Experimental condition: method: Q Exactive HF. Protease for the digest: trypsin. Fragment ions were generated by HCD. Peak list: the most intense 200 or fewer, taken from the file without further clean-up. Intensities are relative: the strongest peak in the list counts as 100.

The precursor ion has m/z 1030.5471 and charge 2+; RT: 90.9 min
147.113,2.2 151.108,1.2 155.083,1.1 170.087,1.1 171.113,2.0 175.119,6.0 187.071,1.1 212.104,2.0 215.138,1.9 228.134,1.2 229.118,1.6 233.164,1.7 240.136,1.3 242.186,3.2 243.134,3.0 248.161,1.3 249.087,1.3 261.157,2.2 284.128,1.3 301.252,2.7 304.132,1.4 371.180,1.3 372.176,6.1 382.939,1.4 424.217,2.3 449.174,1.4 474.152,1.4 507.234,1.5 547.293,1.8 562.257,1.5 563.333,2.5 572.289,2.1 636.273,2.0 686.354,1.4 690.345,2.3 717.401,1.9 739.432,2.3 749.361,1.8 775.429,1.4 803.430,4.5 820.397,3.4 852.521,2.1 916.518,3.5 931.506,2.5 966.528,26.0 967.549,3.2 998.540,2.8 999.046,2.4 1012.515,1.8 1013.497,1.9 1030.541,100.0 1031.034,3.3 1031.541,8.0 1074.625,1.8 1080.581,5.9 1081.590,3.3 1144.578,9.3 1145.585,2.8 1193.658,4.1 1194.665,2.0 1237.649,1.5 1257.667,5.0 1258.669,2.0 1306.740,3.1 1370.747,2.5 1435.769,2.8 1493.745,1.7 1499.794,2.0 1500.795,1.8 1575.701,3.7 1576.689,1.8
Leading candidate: IKM[+15.9949]TAELINPIAIEQGM[+15.9949]R - 0.99
Formula: C88H154N24O28S2 | Error: -0.5 ppm | Intensity explained: 63% | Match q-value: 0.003 | Measured neutral mass: 2059.080 Da | Order taken from the database: I1-K2, M3-A5, N9-I11, Q15-M17
Labelled peaks: 175.119 y1, 242.186 b2, 507.234 y4, 636.273 y5, 690.345 b6, 739.432 b7-CH4SO, 749.361 y6, 803.430 b7, 820.397 y7, 852.521 b8-CH4SO, 916.518 b8, 998.540 precursor-CH4SO 2+, 999.046 precursor-CH4SO 2+ M+1, 1012.515 y9-H2O, 1013.497 y9-NH3, 1030.541 precursor 2+, 1031.034 precursor 2+ M+1, 1080.581 y10-CH4SO, 1081.590 y10-CH4SO M+1, 1144.578 y10, 1145.585 y10 M+1, 1193.658 y11-CH4SO, 1194.665 y11-CH4SO M+1, 1257.667 y11, 1258.669 y11 M+1, 1306.740 y12-CH4SO, 1370.747 y12, 1499.794 y13, 1500.795 y13 M+1